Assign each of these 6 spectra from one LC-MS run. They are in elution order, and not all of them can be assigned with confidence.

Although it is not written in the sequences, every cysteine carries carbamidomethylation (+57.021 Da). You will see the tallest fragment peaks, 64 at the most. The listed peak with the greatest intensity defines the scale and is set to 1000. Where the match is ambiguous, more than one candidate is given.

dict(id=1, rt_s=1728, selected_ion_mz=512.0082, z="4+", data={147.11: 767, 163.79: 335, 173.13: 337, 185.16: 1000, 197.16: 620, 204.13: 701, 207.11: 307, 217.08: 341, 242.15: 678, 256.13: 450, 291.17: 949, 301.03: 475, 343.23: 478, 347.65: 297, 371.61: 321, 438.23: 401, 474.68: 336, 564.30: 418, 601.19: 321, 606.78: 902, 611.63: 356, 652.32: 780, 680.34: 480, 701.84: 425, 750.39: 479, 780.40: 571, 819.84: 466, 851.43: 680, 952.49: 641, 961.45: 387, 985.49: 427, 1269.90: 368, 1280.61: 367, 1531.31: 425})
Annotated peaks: 147.11 is y1+ +K, 204.13 is y2+ +G, 291.17 is y3+ +S, 438.23 is y4+ +F, 680.34 is y8+, 961.45 is y11+ +GSH, 606.78 is y14++ +GGH
Putative IDs:
* KIIVDTYGGHGSHGGGAFSGK (prob. 90%)
Theoretical neutral mass: 2044.0126 Da

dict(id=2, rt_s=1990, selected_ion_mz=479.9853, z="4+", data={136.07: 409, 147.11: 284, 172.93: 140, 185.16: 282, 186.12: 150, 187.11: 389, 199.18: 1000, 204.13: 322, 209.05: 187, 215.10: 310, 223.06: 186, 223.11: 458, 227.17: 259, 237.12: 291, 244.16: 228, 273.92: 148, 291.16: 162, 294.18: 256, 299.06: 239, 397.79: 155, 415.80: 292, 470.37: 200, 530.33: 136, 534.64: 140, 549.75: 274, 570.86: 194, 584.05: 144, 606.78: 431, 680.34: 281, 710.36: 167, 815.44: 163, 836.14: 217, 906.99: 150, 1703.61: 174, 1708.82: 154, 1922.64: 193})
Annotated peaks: 147.11 is y1+ +K, 204.13 is y2+ +G, 291.16 is y3+ +S, 680.34 is y8+, 549.75 is y12++, 606.78 is y14++ +GG, 227.17 is b2+ +II, 186.12 is y2-H2O+, 187.11 is y2-NH3+, 199.18 is a2+, 215.10 is internal VD, 136.07 is Y immonium
Putative IDs:
* IIVDTYGGHGSHGGGAFSGK (prob. 90%)
Theoretical neutral mass: 1915.9177 Da

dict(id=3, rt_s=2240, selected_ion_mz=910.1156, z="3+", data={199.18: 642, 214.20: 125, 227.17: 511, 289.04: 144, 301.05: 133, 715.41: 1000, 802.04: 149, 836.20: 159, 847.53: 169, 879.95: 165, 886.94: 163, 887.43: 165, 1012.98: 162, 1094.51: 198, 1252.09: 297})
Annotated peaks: 715.41 is y6+, 886.94 is y18++, 227.17 is b2+ +II, 199.18 is a2+
Putative IDs:
* IIVDTYGGHGSHGGGAFSGKDPTKVDR (prob. 60%)
* anything else (prob. 40%)

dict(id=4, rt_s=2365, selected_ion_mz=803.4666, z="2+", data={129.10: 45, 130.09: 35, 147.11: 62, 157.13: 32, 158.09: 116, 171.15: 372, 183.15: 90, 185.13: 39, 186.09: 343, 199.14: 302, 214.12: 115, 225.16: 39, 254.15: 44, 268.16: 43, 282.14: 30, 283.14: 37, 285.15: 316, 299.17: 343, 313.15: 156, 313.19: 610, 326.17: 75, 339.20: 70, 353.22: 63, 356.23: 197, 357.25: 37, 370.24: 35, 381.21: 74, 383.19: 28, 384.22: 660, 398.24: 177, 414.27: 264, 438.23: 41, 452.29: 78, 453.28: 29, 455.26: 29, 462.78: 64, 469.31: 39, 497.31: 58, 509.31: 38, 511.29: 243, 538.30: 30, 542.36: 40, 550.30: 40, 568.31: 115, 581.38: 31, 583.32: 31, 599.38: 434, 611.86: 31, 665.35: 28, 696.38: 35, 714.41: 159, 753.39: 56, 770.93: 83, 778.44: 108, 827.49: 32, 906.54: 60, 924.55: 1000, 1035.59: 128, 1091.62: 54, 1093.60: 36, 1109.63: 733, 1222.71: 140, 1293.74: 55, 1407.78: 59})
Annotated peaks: 147.11 is y1+ +K, 357.25 is y3+ +PI, 414.27 is y4+ +G, 542.36 is y5+ +K, 599.38 is y6+ +G, 714.41 is y7+ +D, 827.49 is y8+ +I, 924.55 is y9+ +P, 462.78 is y9++, 1109.63 is y11+ +GQ, 1222.71 is y12+ +I, 611.86 is y12++, 1293.74 is y13+ +A, 1407.78 is y14+ +N, 199.14 is b2+ +VV, 313.19 is b3+ +N, 384.22 is b4+ +A, 497.31 is b5+ +I, 129.10 is y1-H2O+, 130.09 is y1-NH3+, 906.54 is y9-H2O+, 1035.59 is y10-NH3+, 1091.62 is y11-H2O+, 665.35 is b7-NH3+, 171.15 is a2+, 356.23 is a4+, 469.31 is a5+, 157.13 is internal AI-CO, 158.09 is internal NA-CO, 185.13 is internal AI, 186.09 is internal NA, 214.12 is internal VN, 268.16 is internal GPI, 283.14 is internal GQP, 285.15 is internal VNA, 299.17 is internal NAI, 326.17 is internal PID, 339.20 is internal QPI, 398.24 is internal VNAI, 511.29 is internal PIDGK, 568.31 is internal PIDGKG
Putative IDs:
* VVNAIGQPIDGKGPIK (prob. 99%)
Theoretical neutral mass: 1604.9250 Da

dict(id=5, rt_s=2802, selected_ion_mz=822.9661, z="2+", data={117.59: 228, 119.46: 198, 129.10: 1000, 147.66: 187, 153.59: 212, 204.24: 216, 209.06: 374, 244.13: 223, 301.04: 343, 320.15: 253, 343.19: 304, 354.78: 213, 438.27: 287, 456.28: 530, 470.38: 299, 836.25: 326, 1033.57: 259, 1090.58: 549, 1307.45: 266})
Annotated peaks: 1033.57 is y10+, 1090.58 is y11+ +G, 343.19 is b3+ +VDK, 456.28 is b4+ +I, 129.10 is y1-H2O+, 438.27 is b4-H2O+
Putative IDs:
* VDKIVGPGNIYVATAK (prob. 90%)
Theoretical neutral mass: 1643.9247 Da

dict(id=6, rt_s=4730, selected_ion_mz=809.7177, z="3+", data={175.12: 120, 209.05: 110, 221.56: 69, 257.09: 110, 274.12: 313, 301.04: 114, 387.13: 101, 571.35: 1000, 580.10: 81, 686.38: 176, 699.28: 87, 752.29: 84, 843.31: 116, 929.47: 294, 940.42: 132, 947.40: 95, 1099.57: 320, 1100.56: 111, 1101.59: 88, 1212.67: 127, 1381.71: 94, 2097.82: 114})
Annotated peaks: 175.12 is y1+ +R, 571.35 is y5+, 686.38 is y6+ +D, 929.47 is y8+ +NE, 1099.57 is y10+ +GI, 1212.67 is y11+ +L, 274.12 is b2+ +LC, 699.28 is b6+, 387.13 is internal PCE
Putative IDs:
* LCPAPCEGACVLGINEDPVSIR (prob. 90%)
Theoretical neutral mass: 2426.1392 Da

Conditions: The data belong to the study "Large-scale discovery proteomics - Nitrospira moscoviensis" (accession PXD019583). The sample comes from Nitrospira moscoviensis. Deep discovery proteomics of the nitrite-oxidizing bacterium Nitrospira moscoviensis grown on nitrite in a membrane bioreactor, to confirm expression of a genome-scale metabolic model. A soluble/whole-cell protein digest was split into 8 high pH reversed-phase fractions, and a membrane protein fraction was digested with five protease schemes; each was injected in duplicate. Sample conditions: run type: fraction series; strain: M-1; genome: NZ_CP011801.1; material: cells; medium: NOB mineral salts medium with nitrite; setting: membrane bioreactor, steady state; extract: soluble protein fraction, high pH reversed-phase fractionated; fraction: high pH fraction 5. Peptides were produced with trypsin as the protease. The data come from Q Exactive.